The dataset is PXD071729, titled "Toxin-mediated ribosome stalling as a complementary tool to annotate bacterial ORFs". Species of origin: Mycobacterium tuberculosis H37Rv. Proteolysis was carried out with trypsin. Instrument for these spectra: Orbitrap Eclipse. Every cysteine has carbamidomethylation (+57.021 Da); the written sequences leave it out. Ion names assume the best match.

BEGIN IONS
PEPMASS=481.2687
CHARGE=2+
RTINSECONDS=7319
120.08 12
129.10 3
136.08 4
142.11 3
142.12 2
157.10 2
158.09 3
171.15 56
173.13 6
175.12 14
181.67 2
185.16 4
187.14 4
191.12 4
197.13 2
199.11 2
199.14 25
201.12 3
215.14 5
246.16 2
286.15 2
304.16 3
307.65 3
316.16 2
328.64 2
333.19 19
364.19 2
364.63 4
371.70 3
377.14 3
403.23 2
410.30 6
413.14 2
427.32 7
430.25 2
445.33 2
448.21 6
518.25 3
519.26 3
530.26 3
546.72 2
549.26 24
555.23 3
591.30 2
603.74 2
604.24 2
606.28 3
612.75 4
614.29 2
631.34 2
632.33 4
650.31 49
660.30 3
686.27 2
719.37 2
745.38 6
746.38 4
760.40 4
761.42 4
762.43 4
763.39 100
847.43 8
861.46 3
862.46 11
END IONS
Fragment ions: 175.12 y1, 246.16 y2, 333.19 y3, 448.21 y4, 549.26 y5, 650.31 y6, 763.39 y7, 862.46 y8, 199.14 b2, 158.09 y1-NH3, 316.16 y3-NH3, 745.38 y7-H2O, 171.15 a2, 187.14 internal LT-CO, 197.13 internal LT-H2O, 215.14 internal LT
Candidate: VVLTTDSAR
Certainty: confident
Mods: none | Precursor mass error: -1.2 ppm | Share of listed intensity explained: 68% | Bonds covered: 8 of 8 | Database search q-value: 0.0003 | Source protein: Conserved protein (Rv3463, I6X7D4) | Location: 184-192 | Observed mass: 960.523 Da | Order taken from the database: none